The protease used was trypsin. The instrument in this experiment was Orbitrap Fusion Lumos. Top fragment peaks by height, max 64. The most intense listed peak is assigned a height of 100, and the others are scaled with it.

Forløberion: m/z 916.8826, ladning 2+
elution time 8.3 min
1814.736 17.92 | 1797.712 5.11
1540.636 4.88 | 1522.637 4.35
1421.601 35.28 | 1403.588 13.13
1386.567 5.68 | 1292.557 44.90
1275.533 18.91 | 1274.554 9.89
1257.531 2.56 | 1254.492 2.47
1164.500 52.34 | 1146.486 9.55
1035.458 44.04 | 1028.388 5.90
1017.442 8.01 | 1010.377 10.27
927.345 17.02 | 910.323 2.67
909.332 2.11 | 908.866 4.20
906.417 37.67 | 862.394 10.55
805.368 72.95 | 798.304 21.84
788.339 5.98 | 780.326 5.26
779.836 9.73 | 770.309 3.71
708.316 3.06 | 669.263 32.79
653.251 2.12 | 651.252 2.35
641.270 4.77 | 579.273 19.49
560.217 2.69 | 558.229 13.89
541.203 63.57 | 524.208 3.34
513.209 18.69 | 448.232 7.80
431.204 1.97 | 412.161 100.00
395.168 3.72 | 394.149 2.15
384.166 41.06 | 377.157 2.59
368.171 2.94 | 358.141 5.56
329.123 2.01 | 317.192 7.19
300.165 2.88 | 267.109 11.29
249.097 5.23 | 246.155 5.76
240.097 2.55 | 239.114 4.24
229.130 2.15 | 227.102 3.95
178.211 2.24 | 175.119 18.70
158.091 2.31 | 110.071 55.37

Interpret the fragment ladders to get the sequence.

The uncharged mass of the precursor at m/z 916.8826 (2+) is 1831.751 Da.

y ions: C-terminus first, starting mass water plus a proton (19.018):
y1 175.119: +156.101 = R
y2 246.155: +71.036 = A
y3 317.192: +71.037 = A
y4 448.232: +131.040 = M
y5 579.273: +131.041 = M
y6 708.316: +129.043 = E
y7 805.368: +97.052 = P
y8 906.417: +101.049 = T
y9 1035.458: +129.041 = E
y10 1164.500: +129.042 = E
y11 1292.557: +128.057 = Q
y12 1421.601: +129.044 = E
Spacing between the final y ion and MH+: 411.16 = residues not identified by this step

The b-ion series, read from the N-terminus, with a start of 1.007 (one proton):
b ion 412.161: +411.154 = residues not identified by this step
b ion 541.203: +129.042 = E
b ion 669.263: +128.060 = Q
b ion 798.304: +129.041 = E
b ion 927.345: +129.041 = E
b ion 1028.388: +101.043 = T
b ion 1254.492: +226.104 = a gap (could be E + P, in either order)

That gives <411.154>EQEETPEMMAAR; these steps do not settle the rest.

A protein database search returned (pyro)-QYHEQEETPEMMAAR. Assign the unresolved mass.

- (pyro)-QYH: calculated 411.154, observed 411.154
Peptide mass: 1831.751 Da (calculated).

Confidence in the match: 0.99
Peaks accounted for: 110.07 is Imm-H, 158.09 is y1-NH3, 175.12 is y1, 227.10 is int(PE), 229.13 is y2-NH3, 239.11 is int(HE-CO), 246.16 is y2, 249.10 is int(HE-H2O), 267.11 is int(HE), 300.17 is y3-NH3, 317.19 is y3, 358.14 is int(PEM), 377.16 is int(HEQ-H2O), 384.17 is a3, 394.15 is b3-H2O, 395.17 is int(HEQ), 412.16 is b3, 431.20 is y4-NH3, 448.23 is y4, 513.21 is a4, 524.21 is int(HEQE), 541.20 is b4, 558.23 is int(YHEQ), 560.22 is int(PEMMA), 579.27 is y5, 641.27 is a5, 651.25 is b5-H2O, 669.26 is b5, 708.32 is y6, 770.31 is a6, 779.84 is y13++, 788.34 is y7-NH3, 798.30 is b6, 805.37 is y7, 906.42 is y8, 909.33 is b7-H2O, 910.32 is b7-NH3, 927.35 is b7, 1010.38 is b8-H2O, 1017.44 is y9-H2O, 1028.39 is b8, 1035.46 is y9, 1146.49 is y10-H2O, 1164.50 is y10, 1254.49 is b10, 1274.55 is y11-H2O, 1275.53 is y11-NH3, 1292.56 is y11, 1403.59 is y12-H2O, 1421.60 is y12, 1540.64 is y13-H2O